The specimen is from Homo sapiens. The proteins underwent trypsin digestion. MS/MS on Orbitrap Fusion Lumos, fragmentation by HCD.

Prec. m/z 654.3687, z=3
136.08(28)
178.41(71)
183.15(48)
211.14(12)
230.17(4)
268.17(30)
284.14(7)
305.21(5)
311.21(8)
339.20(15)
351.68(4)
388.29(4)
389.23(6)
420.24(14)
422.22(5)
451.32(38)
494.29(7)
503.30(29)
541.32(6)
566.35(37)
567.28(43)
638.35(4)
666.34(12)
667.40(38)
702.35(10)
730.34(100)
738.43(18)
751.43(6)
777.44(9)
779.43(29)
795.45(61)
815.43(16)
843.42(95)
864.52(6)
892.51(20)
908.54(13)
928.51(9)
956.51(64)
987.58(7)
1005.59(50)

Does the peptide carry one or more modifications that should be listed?
Yes, it is modified: a TMTpro tag on the N-terminus, oxidation on M2 and a TMTpro tag on K12.

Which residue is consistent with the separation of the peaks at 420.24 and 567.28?
With a residue mass of 147.04, methionine (M) with oxidation matches the gap of 147.04.

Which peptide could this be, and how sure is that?
(tmtpro)-DM(ox)YLIPLGATDK(tmtpro), 0.99

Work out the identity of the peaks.
| m/z | ion |
|---|---|
| 451.32 | y1 +K(tmtpro) |
| 566.35 | y2 +D |
| 667.40 | y3 +T |
| 738.43 | y4 +A |
| 795.45 | y5 +G |
| 908.54 | y6 +L |
| 1005.59 | y7 +P |
| 503.30 | y7^2+ |
| 420.24 | b1 +(tmtpro)-D |
| 567.28 | b2 +M(ox) |
| 730.34 | b3 +Y |
| 843.42 | b4 +L |
| 956.51 | b5 +I |
| 777.44 | y5-H2O |
| 389.23 | y5-H2O^2+ |
| 987.58 | y7-H2O |
| 494.29 | y7-H2O^2+ |
| 666.34 | b3-CH4SO |
| 779.43 | b4-CH4SO |
| 892.51 | b5-CH4SO |
| 702.35 | a3 |
| 815.43 | a4 |
| 928.51 | a5 |
| 183.15 | int(IP-CO) |
| 211.14 | int(IP) |
| 268.17 | int(PLG) |
| 339.20 | int(PLGA) |
| 136.08 | imm Y |
| 305.21 | intact tag |

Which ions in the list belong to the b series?
b1, b2, b3, b4 and b5.

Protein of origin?
PHD finger protein 3 (PHF3, Q92576), residues 1310 to 1321.

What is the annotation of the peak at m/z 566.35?
What appears at m/z 566.35 is y2, namely the last 2 residues (DK), charge 1+.

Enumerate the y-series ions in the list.
y1, y2, y3, y4, y5, y6 and y7.